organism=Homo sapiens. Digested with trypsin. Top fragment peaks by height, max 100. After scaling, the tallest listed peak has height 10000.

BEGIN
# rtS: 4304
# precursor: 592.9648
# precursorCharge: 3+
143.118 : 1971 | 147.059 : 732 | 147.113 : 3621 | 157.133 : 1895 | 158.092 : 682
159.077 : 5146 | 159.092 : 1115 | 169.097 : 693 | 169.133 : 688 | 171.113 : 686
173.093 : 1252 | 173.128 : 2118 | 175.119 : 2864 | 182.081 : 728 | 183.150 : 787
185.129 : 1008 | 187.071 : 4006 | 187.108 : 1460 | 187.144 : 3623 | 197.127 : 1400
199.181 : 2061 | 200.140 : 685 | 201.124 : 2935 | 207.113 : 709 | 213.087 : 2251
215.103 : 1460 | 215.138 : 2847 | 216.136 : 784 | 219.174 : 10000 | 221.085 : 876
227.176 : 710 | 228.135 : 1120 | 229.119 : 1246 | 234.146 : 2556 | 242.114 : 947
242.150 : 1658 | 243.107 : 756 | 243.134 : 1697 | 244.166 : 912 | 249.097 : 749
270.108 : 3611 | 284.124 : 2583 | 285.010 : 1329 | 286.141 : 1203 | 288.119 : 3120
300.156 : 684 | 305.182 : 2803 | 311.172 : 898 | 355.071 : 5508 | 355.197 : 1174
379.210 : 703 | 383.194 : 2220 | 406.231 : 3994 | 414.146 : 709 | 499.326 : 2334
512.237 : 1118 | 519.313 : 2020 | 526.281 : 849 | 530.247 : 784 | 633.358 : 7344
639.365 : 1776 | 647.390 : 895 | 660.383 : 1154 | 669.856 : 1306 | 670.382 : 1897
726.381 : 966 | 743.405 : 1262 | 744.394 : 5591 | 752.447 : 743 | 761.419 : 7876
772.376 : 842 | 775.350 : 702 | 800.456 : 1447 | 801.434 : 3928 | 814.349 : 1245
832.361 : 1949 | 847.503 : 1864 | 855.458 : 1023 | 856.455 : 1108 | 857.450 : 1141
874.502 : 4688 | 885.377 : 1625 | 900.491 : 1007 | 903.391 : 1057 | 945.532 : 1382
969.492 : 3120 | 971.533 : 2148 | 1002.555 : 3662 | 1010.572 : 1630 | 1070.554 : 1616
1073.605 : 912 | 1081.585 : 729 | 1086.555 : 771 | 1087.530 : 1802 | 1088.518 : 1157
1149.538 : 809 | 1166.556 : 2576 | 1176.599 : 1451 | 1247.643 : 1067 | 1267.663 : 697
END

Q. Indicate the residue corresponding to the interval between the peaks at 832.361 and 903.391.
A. The observed gap, 71.030, agrees with the residue mass of alanine (A), 71.037.

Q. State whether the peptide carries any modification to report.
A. No, none to report.

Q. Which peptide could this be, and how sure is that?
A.
  DATLEACAGALQNLTASK, secure, 99%

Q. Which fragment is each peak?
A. y1 (147.113), int. AL-CO (157.133), a2 (159.077), int. AT (173.093), int. AL (185.129), b2 (187.071), int. TL-CO (187.144), int. TL-H2O (197.127), int. NL-CO (200.140), int. TL (215.138), y2-H2O (216.136), int. NL (228.135), y2 (234.146), int. LQ (242.150), int. LE (243.134), b3-H2O (270.108), b3 (288.119), y3 (305.182), b4-H2O (383.194), y4 (406.231), b5-H2O (512.237), y5 (519.313), b5 (530.247), y6 (633.358), y7-H2O (743.405), y7-NH3 (744.394), y7 (761.419), b9-H2O (814.349), b9 (832.361), y8 (874.502), b10-H2O (885.377), b10 (903.391), y9 (945.532), y10 (1002.555), y11 (1073.605), y12 (1176.599), y13 (1247.643)

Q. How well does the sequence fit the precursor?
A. Theory gives m/z 592.9647; the error is then +0.1 ppm.